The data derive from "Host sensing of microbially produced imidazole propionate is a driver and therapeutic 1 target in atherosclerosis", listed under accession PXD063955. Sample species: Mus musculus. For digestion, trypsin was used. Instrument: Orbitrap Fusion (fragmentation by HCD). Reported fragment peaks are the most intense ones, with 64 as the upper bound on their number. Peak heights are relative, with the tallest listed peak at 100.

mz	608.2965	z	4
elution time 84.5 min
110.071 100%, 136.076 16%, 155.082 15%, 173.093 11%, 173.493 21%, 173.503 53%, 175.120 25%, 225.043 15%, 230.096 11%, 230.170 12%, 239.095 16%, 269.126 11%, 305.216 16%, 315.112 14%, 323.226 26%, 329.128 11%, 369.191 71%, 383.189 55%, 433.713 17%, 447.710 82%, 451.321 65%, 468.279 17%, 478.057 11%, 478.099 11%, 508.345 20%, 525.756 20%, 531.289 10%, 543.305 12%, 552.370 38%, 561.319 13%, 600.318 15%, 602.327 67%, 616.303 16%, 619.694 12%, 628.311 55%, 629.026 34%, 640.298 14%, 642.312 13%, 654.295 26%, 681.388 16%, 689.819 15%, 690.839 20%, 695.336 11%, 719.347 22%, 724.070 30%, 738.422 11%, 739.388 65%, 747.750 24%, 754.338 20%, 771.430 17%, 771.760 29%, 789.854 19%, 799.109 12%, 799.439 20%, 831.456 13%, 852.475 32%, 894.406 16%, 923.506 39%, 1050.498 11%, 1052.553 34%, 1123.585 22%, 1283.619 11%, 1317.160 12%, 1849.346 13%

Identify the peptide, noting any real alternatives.
(+304.21)-YC(+57.02)HEVGPC(+57.02)AEALHAQVER (confidence 0.99)

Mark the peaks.
imm H 110.07; imm Y 136.08; internal GP 155.08; y1 175.12; whole tag 305.22; internal GPC(+57.02) 315.11; internal PC(+57.02)A 329.13; b3²⁺ 383.19; b4²⁺ 447.71; b1 468.28; b6²⁺ 525.76; y4 531.29; a2 600.32; y5 602.33; b2 628.31; y11²⁺ 642.31; b8²⁺ 654.30; b9²⁺ 689.82; y12²⁺ 690.84; y13²⁺ 719.35; y6 739.39; b10²⁺ 754.34; b11²⁺ 789.85; y7 852.48; b4 894.41; y8 923.51; b6 1050.50; y9 1052.55; y10 1123.59; y11 1283.62

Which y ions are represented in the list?
y1, y4, y5, y6, y7, y8, y9, y10, y11, y12 and y13.

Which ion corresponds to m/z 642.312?
The ion y11²⁺ gives the peak at m/z 642.312; it corresponds to the last 11 residues (CAEALHAQVER), charge 2+.